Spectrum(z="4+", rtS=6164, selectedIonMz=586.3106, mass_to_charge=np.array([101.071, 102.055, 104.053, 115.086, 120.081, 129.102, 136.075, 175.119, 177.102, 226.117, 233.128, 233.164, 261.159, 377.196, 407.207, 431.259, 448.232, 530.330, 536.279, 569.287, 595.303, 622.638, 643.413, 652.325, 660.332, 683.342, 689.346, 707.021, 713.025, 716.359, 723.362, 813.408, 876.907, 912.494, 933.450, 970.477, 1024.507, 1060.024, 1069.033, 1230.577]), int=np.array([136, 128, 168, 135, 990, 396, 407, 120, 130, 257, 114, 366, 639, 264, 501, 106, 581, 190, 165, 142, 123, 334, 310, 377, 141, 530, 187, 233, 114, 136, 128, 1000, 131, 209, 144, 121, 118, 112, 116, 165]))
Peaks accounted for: 431.259 y4; 530.330 y5 +V; 643.413 y6 +I; 536.279 b5; 970.477 b9; 1230.577 b11 +PY; 129.102 y1-H2O; 101.071 immonium Q; 104.053 immonium M; 136.075 immonium Y
ID: N(deam)GLHLPSYSPYPQMIIVVQGK
P(correct): 85%
Competing matches: something else (prob. 15%)
Modified residues: deamidation on N1
Formula: C108H168N26O30S
Matched intensity: 20%
Observed mass: 2341.213 Da

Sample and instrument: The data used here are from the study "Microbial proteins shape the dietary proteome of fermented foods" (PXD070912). Experimental condition: material: tempeh; extract: SDS lysate, S-Trap tryptic peptides. Cleavage enzyme: trypsin. Peptides were fragmented with HCD and the spectra were recorded on Orbitrap Exploris 480.